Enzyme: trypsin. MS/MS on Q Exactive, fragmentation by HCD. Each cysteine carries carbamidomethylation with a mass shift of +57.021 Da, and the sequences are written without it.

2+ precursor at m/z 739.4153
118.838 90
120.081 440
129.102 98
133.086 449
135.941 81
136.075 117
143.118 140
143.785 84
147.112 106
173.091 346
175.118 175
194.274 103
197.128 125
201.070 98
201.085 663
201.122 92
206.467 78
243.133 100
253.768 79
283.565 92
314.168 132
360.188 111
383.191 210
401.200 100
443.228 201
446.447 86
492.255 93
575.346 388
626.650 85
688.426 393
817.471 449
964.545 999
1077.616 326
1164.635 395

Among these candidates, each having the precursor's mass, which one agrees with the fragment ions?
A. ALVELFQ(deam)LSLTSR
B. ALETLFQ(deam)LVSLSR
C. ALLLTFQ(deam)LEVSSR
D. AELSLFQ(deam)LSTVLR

D = AELSLFQ(deam)LSTVLR. How many b and y ions does each candidate match? 1 for A, 2 for B, 1 for C and 9 for D.

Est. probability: 0.99
Interpreted peaks: 964.55 = y8, 201.09 = b2, 817.47 = y7, 120.08 = immonium F, 688.43 = y6, 575.35 = y5, 173.09 = a2, 1077.62 = y9, 383.19 = b4-H2O, 175.12 = y1, 314.17 = b3, 401.20 = b4, 243.13 = int(EL), 201.12 = int(LS)